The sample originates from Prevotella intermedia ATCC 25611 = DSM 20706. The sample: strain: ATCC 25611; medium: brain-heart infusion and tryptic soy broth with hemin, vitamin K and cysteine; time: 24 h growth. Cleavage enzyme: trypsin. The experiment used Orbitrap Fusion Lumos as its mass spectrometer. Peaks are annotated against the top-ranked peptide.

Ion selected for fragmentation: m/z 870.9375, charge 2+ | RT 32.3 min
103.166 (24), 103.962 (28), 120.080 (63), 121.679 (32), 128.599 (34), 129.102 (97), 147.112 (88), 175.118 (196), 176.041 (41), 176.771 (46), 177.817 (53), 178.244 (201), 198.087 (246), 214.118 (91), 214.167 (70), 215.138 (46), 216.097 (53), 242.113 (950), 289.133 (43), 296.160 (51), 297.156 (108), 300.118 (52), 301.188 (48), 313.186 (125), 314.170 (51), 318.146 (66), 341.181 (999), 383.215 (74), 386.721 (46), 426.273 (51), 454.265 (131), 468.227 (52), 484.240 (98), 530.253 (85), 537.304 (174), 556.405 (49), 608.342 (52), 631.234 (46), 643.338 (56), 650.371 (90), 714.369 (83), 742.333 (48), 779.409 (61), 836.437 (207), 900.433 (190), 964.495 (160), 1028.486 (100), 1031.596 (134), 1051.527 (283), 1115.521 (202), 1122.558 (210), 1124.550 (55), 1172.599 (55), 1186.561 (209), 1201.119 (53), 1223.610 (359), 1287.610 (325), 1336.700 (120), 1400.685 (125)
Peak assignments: 175.118 = y1 | 383.215 = y3 | 530.253 = y4 | 643.338 = y5 | 714.369 = y6 | 900.433 = y8 | 1028.486 = y9 | 1115.521 = y10 | 1186.561 = y11 | 1287.610 = y12 | 1400.685 = y13 | 242.113 = b2 | 341.181 = b3 | 454.265 = b4 | 650.371 = y6-CH4SO | 836.437 = y8-CH4SO | 964.495 = y9-CH4SO | 1051.527 = y10-CH4SO | 1122.558 = y11-CH4SO | 1223.610 = y12-CH4SO | 1336.700 = y13-CH4SO | 537.304 = b5-H2O | 608.342 = b6-H2O | 214.118 = a2 | 313.186 = a3 | 426.273 = a4 | 198.087 = int SQ-H2O | 215.138 = int LT | 216.097 = int SQ | 296.160 = int EAI-H2O | 314.170 = int EAI
Peptide call: (+26.02)-TNVLTASQGEAIM(+15.99)AHR (confidence 85%)
Calculated mass: 1739.8625 Da | Bond coverage: 12 of 15 | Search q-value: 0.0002 | Order not shown by the fragments: T1-N2, G9-E10, A14-H15